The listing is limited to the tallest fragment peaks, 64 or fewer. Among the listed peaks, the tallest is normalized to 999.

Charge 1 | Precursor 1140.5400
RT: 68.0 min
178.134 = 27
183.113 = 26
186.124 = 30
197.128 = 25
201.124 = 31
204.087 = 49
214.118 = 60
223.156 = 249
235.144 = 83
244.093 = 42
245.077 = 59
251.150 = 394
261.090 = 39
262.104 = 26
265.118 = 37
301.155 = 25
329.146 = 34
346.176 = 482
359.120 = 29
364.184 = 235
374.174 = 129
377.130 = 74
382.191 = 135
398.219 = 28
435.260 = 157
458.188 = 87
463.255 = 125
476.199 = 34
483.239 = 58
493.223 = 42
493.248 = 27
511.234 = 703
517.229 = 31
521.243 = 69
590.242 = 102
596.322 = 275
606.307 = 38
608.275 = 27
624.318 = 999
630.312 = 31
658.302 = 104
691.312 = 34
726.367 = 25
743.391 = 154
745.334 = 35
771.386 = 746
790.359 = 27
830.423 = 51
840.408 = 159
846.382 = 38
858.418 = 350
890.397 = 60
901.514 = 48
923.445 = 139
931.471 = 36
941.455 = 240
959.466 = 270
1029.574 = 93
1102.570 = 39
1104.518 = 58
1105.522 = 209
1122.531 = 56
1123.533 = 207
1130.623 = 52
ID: HIMEIFSTY (very high, 99%)
Mods: none
Calculated monoisotopic mass: 1139.5321 Da
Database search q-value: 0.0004
Protein match: RNA-binding protein with serine-rich domain 1 (RNPS1, Q15287)
Protein's organism: Homo sapiens
Observed mass: 1139.533 Da
Order not shown by the fragments: H1-I2
Annotated peaks: {"y4": 517.229, "y5": 630.312, "y7": 890.397, "b2": 251.150, "b3": 382.191, "b4": 511.234, "b5": 624.318, "b6": 771.386, "b7": 858.418, "b8": 959.466, "y2-H2O": 265.118, "b4-H2O": 493.223, "b5-H2O": 606.307, "b7-H2O": 840.408, "b8-H2O": 941.455, "a2": 223.156, "a4": 483.239, "a5": 596.322, "a6": 743.391, "a7": 830.423, "a8": 931.471, "p-H2O": 1122.531, "int. ME": 261.090, "int. IME": 374.174, "int. MEIF": 521.243}

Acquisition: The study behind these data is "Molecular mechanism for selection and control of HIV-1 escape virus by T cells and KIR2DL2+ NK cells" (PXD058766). The study's record names Homo sapiens and Human immunodeficiency virus 1. These peptides were analyzed without prior protease digestion. Acquisition was done on Q Exactive HF.